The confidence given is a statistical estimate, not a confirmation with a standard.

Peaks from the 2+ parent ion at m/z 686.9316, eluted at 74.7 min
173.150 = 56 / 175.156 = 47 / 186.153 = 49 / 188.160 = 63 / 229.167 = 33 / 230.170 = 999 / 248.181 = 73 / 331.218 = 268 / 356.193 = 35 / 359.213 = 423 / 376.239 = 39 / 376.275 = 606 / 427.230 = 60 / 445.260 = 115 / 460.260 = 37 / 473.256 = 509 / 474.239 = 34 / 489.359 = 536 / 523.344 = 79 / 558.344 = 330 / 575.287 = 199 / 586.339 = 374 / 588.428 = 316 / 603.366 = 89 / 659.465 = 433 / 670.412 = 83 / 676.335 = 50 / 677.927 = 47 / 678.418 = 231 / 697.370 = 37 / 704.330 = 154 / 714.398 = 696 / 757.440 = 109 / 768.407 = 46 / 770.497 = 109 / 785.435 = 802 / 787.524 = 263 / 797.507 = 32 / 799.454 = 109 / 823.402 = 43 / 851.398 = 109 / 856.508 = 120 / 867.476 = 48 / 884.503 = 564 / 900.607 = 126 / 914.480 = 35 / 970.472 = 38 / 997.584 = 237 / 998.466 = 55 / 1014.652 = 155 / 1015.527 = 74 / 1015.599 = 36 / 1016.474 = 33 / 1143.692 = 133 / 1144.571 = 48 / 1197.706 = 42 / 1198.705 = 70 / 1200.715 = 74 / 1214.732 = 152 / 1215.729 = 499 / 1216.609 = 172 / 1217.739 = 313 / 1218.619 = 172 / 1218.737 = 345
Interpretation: (tmt)-ENLQAVLK(tmt)
Certainty: 0.99
Mods: a TMT 6/10/11-plex tag on the N-terminus and a TMT 6/10/11-plex tag on K8 | Formula: C56[13C]8H111N13[15N]2O17 | Precursor mass error: -0.4 ppm | Cleavages seen: 7 of 7 | Observed mass: 1371.849 Da | Order not shown by the fragments: none
Annotated peaks: y1 at 376.275, y2 at 489.359, y3 at 588.428, y4 at 659.465, y5 at 787.524, y6 at 900.607, y7 at 1014.652, b1 at 359.213, b2 at 473.256, b3 at 586.339, b4 at 714.398, b5 at 785.435, b6 at 884.503, b7 at 997.584, y5-NH3 at 770.497, b4-NH3 at 697.370, b5-NH3 at 768.407, b6-NH3 at 867.476, a1 at 331.218, a2 at 445.260, a3 at 558.344, a5 at 757.440, a6 at 856.508, p-H2O++ at 677.927, p-NH3++ at 678.418, internal-NLQ at 356.193, internal-NLQA at 427.230, tag ion at 230.170

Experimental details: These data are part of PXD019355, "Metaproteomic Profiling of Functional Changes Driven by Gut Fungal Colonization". The specimen is from Mus musculus. The sample: material: jejunal tissue. Digestion: trypsin. The peptide ions were fragmented by HCD; the mass spectrometer was Orbitrap Fusion Lumos.